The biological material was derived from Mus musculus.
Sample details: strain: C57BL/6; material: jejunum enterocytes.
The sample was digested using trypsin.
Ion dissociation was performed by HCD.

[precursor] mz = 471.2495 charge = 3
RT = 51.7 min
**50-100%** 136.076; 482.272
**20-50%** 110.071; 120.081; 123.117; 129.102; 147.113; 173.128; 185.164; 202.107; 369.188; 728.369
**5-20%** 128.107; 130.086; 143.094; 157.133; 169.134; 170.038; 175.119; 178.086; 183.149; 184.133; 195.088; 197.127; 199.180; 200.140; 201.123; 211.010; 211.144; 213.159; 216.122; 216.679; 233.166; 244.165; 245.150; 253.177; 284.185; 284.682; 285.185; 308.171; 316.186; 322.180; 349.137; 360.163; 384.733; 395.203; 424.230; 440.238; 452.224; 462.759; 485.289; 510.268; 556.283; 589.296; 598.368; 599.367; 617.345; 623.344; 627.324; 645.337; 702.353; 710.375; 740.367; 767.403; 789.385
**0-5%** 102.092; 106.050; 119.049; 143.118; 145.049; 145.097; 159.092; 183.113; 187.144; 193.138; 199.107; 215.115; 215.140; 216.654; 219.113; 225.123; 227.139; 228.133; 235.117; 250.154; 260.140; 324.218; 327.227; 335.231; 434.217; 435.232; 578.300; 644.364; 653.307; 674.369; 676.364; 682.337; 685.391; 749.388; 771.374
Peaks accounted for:
106.050  y1
110.071  immonium H
136.076  immonium Y
201.123  y2-18
308.171  LGH internal
316.186  y3
369.188  b3
395.203  b7^2
435.232  y4-18
482.272  b4
510.268  y5
623.344  y6
627.324  b5-18
645.337  b5
702.353  b6
710.375  y7
749.388  y8-18
767.403  y8
771.374  b7-18
789.385  b7
Sequence: RPDLYGSLGHPLS - 99%
Mods: none; Formula: C63H98N18O19; Theoretical neutral mass: 1410.7256 Da; Precursor mass error: +0.8 ppm; Matched intensity: 32%; Bond coverage: 8 of 12; Protein: Deaminated glutathione amidase (Nit1, Q8VDK1); Measured neutral mass: 1410.727 Da; Stretches of unproven order: R1-D3, G9-H10, P11-L12